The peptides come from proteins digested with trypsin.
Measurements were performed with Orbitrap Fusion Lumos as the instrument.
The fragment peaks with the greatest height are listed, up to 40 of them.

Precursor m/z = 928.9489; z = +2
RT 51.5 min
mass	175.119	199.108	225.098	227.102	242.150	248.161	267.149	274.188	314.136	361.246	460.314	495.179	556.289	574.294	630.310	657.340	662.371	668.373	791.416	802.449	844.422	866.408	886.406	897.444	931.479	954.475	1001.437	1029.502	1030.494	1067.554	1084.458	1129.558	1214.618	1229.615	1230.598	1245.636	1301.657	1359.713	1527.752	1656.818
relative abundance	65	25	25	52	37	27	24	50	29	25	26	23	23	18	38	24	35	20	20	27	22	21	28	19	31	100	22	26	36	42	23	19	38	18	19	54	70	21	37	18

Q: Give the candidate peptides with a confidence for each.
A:
#1 AGSNPESFIYESDVLTK, confident, 99%

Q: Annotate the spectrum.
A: 248.161 -> y(2), 361.246 -> y(3), 460.314 -> y(4), 662.371 -> y(6), 791.416 -> y(7), 954.475 -> y(8), 1067.554 -> y(9), 1214.618 -> y(10), 1301.657 -> y(11), 1527.752 -> y(13), 886.406 -> b(9)-NH3, 314.136 -> int(PES)

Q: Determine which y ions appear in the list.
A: y2, y3, y4, y6, y7, y8, y9, y10, y11 and y13.

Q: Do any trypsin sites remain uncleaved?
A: Missed sites: 0.

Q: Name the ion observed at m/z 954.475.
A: Ion y(8) is the peak at m/z 954.475: the last 8 residues (YESDVLTK), charge 1+.

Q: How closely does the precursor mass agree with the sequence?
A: Calc. m/z 928.9493, error -0.4 ppm.